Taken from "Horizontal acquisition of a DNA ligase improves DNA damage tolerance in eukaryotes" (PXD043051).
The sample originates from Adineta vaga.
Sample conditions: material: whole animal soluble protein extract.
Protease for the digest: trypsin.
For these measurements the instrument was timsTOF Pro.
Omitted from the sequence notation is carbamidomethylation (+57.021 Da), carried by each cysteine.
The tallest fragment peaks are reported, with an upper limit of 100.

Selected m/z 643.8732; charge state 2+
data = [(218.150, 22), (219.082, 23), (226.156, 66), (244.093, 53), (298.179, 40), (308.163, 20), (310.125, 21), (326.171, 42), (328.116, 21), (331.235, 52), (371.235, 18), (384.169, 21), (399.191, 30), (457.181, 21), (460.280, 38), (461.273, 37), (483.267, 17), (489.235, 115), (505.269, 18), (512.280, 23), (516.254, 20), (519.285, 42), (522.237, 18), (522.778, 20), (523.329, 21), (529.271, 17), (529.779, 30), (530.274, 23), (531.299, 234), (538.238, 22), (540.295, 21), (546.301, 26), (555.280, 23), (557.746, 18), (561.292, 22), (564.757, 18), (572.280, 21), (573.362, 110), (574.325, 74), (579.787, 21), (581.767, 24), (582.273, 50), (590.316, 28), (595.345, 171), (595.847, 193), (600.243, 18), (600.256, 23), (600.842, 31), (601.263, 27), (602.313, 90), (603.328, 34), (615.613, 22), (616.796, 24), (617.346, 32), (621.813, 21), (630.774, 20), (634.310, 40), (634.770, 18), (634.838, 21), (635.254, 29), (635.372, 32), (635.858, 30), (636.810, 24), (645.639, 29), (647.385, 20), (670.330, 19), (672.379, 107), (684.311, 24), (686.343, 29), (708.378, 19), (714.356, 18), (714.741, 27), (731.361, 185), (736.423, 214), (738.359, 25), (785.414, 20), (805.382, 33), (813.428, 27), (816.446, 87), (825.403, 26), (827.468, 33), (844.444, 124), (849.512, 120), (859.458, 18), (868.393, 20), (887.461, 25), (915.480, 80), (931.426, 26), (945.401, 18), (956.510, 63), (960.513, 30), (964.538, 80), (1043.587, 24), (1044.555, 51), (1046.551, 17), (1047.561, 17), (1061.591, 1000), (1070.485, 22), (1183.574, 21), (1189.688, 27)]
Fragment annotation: 218.150 (y2) | 226.156 (b2) | 326.171 (internal PDI) | 331.235 (y3) | 460.280 (y4) | 489.235 (internal PDIY) | 505.269 (internal DIYL) | 519.285 (internal IYLE) | 531.299 (y9^2) | 573.362 (y5) | 595.345 (y10^2) | 595.847 (y10^2 isotope) | 731.361 (internal PDIYLE) | 736.423 (y6) | 827.468 (b7) | 849.512 (y7) | 956.510 (b8) | 964.538 (y8) | 1043.587 (y9-18) | 1044.555 (y9-17) | 1061.591 (y9) | 1189.688 (y10)
Ranked matches:
- PKPDIYLELAK | very strong
Error: +2.8 ppm | Share of listed intensity explained: 56% | Bond coverage: 9 of 10 | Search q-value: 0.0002